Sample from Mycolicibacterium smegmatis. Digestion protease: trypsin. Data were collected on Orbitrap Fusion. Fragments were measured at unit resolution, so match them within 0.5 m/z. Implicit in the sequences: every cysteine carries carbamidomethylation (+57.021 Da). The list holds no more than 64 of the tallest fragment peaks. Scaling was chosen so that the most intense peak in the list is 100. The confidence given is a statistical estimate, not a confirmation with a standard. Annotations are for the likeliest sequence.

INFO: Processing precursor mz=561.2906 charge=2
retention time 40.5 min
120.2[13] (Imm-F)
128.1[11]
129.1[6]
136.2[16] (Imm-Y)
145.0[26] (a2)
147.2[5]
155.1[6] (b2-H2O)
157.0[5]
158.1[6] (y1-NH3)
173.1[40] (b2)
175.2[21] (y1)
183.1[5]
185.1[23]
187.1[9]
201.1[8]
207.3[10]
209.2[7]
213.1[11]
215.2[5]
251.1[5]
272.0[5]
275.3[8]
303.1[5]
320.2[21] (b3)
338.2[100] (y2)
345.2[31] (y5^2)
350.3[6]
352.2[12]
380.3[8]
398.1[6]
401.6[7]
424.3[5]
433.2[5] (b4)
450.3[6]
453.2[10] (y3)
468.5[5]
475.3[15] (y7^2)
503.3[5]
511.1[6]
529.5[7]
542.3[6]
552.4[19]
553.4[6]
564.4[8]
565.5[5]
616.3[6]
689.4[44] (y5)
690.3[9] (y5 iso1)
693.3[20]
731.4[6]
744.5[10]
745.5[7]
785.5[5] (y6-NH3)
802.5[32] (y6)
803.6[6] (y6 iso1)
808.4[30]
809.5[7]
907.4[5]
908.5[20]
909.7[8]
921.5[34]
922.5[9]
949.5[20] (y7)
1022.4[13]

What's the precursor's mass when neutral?
(m/z − 1.00728) × 2 = 1120.567 Da.

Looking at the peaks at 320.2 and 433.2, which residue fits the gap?
It works out to 113.0, which fits leucine or isoleucine (L/I) (residue mass 113.1).

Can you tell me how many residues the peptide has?
Peptide length = 9 residues.

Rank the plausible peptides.
TAFLHVDYR [near certain, 99%]

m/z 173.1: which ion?
m/z: 173.1 | Ion: b2 | Description: the first 2 residues (TA), charge 1+

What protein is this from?
Acyl-coenzyme A thioesterase THEM4 (MSMEG_0760, A0QQH8), residues 156 to 164.

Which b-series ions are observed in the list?
b2, b3 and b4.

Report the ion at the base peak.
m/z 338.2 is assigned as y2, that is, the last 2 residues (YR), charge 1+.